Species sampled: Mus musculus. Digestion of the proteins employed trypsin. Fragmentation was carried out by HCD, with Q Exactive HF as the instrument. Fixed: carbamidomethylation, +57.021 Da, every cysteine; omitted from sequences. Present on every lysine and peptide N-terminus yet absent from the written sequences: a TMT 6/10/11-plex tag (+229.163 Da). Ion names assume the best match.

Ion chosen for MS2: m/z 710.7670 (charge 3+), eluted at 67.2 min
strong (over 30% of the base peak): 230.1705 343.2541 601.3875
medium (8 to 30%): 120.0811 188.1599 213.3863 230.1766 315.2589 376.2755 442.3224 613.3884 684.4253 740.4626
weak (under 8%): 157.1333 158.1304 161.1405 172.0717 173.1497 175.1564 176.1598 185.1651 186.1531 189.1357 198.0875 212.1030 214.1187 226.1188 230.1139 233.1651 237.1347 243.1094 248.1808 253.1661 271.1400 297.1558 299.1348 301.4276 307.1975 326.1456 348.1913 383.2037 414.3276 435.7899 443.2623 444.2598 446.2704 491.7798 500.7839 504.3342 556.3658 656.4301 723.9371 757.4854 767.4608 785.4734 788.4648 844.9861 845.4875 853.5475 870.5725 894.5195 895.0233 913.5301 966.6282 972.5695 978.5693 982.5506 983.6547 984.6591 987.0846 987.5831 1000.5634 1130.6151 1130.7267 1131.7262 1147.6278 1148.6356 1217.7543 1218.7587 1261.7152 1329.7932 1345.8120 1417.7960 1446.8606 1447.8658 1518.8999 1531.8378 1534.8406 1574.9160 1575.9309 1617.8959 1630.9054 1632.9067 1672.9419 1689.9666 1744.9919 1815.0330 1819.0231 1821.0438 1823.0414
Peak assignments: y1 +K 376.2755 | y2 +Q 504.3342 | y3 +P 601.3875 | y4 +R 757.4854 | y5 +I 870.5725 | y5(2+) 435.7899 | y6 +I 983.6547 | y7 +F 1130.7267 | y8 +S 1217.7543 | y9 +Q 1345.8120 | y10 +T 1446.8606 | y10(2+) 723.9371 | y12 +GA 1574.9160 | y13(2+) +N 844.9861 | y14(2+) +V 894.5195 | b1 +L 343.2541 | b2 +V 442.3224 | b3 +N 556.3658 | b4 +G 613.3884 | b5 +A 684.4253 | b6 +T 785.4734 | b7 +Q 913.5301 | b8 +S 1000.5634 | b9 +F 1147.6278 | y4-17 740.4626 | y5-17 853.5475 | y6-17 966.6282 | b6-18 767.4608 | b8-18 982.5506 | a1 315.2589 | a2 414.3276 | a5 656.4301 | a8 972.5695 | int(NG) 172.0717 | int(TQ-18) 212.1030 | int(VN) 214.1187 | int(PQ) 226.1188 | int(TQ) 230.1139 | int(NGA) 243.1094 | int(VNG) 271.1400 | int(SFI) 348.1913 | imm(F) 120.0811 | cleaved tag 230.1705 | y14(2+) iso1 895.0233 | y6 iso1 984.6591 | y7 iso1 1131.7262 | b9 iso1 1148.6356 | y10 iso1 1447.8658 | y12 iso1 1575.9309
Peptide: LVNGATQSFIIRPQK, probability 99%
Formula: C91[13C]8H166N24[15N]2O25; Theoretical neutral mass: 2129.2727 Da; Precursor error: +3.1 ppm; Protein: Focal adhesion kinase 1 (Ptk2, P34152); Position in protein: 350-364; Species: Mus musculus; Residues whose order the peaks leave open: none